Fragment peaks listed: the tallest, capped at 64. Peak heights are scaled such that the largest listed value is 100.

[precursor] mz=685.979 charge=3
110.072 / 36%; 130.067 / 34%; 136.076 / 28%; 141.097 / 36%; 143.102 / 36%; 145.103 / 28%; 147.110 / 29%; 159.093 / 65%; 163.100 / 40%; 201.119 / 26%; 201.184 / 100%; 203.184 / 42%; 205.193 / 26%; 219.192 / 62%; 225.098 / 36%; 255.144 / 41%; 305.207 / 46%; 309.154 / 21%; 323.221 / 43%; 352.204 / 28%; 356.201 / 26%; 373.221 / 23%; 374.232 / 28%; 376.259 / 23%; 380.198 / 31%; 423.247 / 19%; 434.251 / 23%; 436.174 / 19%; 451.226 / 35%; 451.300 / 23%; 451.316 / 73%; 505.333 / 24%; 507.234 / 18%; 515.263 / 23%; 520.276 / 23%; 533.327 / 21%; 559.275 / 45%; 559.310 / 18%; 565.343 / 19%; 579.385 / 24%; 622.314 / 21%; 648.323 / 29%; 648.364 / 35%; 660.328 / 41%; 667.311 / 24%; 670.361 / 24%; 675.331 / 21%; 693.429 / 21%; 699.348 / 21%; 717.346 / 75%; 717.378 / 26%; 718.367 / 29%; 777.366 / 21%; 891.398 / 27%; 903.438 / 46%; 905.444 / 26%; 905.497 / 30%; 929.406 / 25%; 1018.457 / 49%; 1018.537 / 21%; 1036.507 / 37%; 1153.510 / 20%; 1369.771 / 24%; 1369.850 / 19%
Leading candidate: SHPGGPAASEFDWGTGETPR
Confidence: probable, 90%
Chemical formula: C89H126N26O31
Theoretical neutral mass: 2054.9082 Da
Explained intensity: 28%
Bond coverage: 9 of 19
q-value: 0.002
Neutral mass: 2054.915 Da
Labelled peaks: 110.07: imm H, 159.09: imm W, 225.10: b(2), 255.14: y(2)-17, 309.15: PGGP internal, 373.22: y(3), 559.28: y(5), 660.33: y(6), 675.33: b(8), 699.35: y(7)-18, 717.35: y(7), 891.40: b(10), 903.44: y(8), 1018.46: y(9), 1153.51: b(12)

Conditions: The sample was taken from Arachis hypogaea. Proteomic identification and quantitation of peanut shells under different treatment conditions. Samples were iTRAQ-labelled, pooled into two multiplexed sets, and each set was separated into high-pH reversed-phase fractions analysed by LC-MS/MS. Sample details: run type: fraction series; material: shell; extract: high-pH reversed-phase peptide fraction; itraq channels: mixed treatment conditions. For digestion, trypsin was used. What were the spectra measured on? TripleTOF 5600.